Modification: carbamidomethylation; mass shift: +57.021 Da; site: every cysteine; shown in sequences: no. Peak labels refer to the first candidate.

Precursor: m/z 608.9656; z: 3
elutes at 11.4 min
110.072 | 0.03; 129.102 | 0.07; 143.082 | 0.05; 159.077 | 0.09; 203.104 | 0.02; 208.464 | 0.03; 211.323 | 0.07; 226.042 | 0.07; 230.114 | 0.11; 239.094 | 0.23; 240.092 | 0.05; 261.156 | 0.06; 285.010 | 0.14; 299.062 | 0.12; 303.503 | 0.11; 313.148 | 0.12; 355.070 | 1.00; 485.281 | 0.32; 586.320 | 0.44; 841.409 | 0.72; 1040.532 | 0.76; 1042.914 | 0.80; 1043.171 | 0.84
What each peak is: y(9) at 841.409, y(12) at 1040.532, b(2) at 159.077, b(3) at 230.114, y(1)-H2O at 129.102, imm H at 110.072
Ranked matches:
  SAAAEVGAGAGAAGGHEATAAK: 60%
Neutral mass: 1823.875 Da

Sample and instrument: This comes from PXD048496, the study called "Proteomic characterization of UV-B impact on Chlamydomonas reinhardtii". The sample is from Chlamydomonas reinhardtii. Conditions of this sample: material: cells, membrane-enriched pellet; treatment: UV-B; time: 16 h; medium: High Salt Medium. The sample was digested using trypsin. Instrument of acquisition: Q Exactive HF.